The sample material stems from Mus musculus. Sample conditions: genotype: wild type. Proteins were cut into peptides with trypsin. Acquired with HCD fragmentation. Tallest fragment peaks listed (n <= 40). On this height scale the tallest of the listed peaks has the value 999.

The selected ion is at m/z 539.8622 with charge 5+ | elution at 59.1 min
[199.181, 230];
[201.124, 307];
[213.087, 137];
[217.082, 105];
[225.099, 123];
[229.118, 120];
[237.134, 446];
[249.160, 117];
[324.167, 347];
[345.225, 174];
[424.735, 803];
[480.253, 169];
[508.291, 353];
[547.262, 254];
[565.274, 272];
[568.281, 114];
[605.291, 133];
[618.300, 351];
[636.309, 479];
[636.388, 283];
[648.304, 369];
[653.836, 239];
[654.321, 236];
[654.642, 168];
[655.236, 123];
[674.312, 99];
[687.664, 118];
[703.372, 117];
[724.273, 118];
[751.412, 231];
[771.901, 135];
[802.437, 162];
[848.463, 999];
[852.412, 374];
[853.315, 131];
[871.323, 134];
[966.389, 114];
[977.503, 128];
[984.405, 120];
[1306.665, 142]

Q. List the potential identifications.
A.
1. VHSPSGAVEEC[Carbamidomethyl]HVSELEPDKYAVR - 99%

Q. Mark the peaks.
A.
ion	m/z
y3	345.225
y4	508.291
y5	636.388
y6	751.412
y7	848.463
y7 2+	424.735
y8	977.503
y11	1306.665
y11 2+	653.836
y12 2+	703.372
y13 2+	771.901
y14 3+	568.281
b2	237.134
b3	324.167
b6	565.274
b7	636.309
y8-H2O 2+	480.253
b6-H2O	547.262
b7-H2O	618.300
int VE-CO	201.124
int PD	213.087
int SE	217.082
int HS	225.099
int VE	229.118